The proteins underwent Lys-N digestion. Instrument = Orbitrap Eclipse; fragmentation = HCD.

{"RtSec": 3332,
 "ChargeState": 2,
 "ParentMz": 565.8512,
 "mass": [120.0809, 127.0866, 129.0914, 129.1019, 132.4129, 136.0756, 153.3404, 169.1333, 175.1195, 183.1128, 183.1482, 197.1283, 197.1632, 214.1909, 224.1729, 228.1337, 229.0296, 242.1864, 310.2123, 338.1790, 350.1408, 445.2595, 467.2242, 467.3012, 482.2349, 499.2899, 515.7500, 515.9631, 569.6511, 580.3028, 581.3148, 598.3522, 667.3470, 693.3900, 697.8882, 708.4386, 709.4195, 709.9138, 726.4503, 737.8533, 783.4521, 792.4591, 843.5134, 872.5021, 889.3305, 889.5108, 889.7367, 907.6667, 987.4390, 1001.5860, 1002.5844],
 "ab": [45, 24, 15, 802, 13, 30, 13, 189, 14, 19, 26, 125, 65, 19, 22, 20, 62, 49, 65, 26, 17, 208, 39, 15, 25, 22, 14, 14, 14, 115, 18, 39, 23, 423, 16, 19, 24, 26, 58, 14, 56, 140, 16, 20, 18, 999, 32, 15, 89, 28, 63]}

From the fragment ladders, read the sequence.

The precursor at m/z 565.8512 with charge 2+ has a neutral mass of 1129.688 Da.

Take water plus a proton (19.018) as the start and read the y series from the C-terminus:
y2 338.1790: +319.1612 = a gap that could be R + Y
y3 467.2242: +129.0452 = E
y4 580.3028: +113.0786 = L/I
y5 693.3900: +113.0872 = L/I
y6 792.4591: +99.0691 = V
y7 889.5108: +97.0517 = P
y8 1002.5844: +113.0736 = L/I
The last y ion falls 128.11 short of MH+, which corresponds to K

Putting the steps together: KLPVLLE<319.1612>. This is not a full sequence. Leu and Ile weigh the same, so both are written L.

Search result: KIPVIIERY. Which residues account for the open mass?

319.1612 = RY (calculated 319.164)
The peptide's calculated mass is 1129.686 Da.

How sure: 99%
Peaks accounted for:
338.1790 y2
467.2242 y3
580.3028 y4
693.3900 y5
792.4591 y6
889.5108 y7
445.2595 y7(2+)
1002.5844 y8
242.1864 b2
224.1729 b2-18
214.1909 a2
169.1333 internal PV-28
197.1283 internal PV
310.2123 internal IPV
708.4386 internal PVIIER
136.0756 imm(Y)